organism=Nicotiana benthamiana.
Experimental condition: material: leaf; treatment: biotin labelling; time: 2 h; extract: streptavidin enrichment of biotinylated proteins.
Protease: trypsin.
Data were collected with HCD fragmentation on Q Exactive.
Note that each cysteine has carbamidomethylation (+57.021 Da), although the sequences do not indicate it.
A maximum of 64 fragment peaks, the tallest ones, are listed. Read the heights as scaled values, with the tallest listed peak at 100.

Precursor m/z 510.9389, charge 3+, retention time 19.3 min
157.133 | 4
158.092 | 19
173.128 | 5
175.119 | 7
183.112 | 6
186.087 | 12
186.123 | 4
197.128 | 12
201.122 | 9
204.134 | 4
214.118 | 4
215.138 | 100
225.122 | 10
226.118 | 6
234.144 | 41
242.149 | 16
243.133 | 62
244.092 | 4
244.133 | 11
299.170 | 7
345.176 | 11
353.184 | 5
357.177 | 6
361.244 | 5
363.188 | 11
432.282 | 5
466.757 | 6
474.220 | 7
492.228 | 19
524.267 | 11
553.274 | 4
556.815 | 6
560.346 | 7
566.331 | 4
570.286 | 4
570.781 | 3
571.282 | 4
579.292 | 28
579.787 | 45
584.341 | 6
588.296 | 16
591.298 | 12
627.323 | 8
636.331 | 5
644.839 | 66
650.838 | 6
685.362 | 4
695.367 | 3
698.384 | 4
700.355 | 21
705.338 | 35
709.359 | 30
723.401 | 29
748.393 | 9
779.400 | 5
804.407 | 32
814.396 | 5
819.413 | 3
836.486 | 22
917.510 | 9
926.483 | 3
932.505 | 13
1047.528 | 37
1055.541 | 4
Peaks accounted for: 234.144 y2; 363.188 y3; 492.228 y4; 591.298 y5; 705.338 y6; 804.407 y7; 932.505 y8; 466.757 y8^2+; 1047.528 y9; 524.267 y9^2+; 588.296 y10^2+; 644.839 y11^2+; 709.359 y12^2+; 243.133 b2; 345.176 y3-H2O; 474.220 y4-H2O; 579.292 y10-H2O^2+; 579.787 y10-NH3^2+; 636.331 y11-NH3^2+; 700.355 y12-H2O^2+; 225.122 b2-H2O; 215.138 a2; 186.123 internal VN-CO; 214.118 internal VN; 242.149 internal LQ; 244.092 internal QD; 357.177 internal LQD
Peptide candidates:
* LELQDKVNVEESK: very strong
Chemical formula: C65H111N17O25; Calculated monoisotopic mass: 1529.7937 Da; Explained intensity: 71%; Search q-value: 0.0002; Source protein: Co-chaperone protein p23 (LOC107787640, A0A1S3ZK20); Order taken from the database: S12-K13